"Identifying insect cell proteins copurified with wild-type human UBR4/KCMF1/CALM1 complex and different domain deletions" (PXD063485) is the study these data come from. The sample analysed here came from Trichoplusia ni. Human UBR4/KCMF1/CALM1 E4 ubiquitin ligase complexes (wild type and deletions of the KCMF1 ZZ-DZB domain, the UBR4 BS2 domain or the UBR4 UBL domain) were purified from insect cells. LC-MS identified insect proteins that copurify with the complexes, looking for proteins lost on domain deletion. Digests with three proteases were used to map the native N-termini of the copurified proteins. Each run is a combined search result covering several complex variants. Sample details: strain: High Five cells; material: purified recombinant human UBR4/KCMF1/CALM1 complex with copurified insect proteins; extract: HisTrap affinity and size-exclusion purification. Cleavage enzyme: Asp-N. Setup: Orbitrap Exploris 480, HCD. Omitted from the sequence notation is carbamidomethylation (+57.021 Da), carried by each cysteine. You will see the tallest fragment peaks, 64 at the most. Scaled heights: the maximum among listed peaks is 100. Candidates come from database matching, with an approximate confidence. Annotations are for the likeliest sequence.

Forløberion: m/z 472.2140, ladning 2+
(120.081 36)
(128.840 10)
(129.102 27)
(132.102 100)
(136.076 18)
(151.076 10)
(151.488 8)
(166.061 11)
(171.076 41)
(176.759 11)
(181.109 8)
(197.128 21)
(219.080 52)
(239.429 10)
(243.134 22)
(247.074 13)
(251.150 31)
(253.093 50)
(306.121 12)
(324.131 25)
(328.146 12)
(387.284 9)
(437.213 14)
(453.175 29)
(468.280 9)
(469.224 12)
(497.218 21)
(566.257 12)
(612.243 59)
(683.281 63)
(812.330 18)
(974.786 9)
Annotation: 132.10 y1, 247.07 b2, 497.22 b4, 612.24 b5, 683.28 b6, 812.33 b7, 243.13 y2-18, 566.26 y5-18, 219.08 a2, 469.22 a4, 251.15 int IH, 253.09 int HD, 324.13 int HDA, 437.21 int IHDA, 453.18 int HDAE
Peptide: DMIHDAEL (prob. 0.99)
Modified residues: none
Elemental formula: C39H62N10O15S
Bonds covered: 5 of 7
Residues whose order the peaks leave open: D1-M2, I3-H4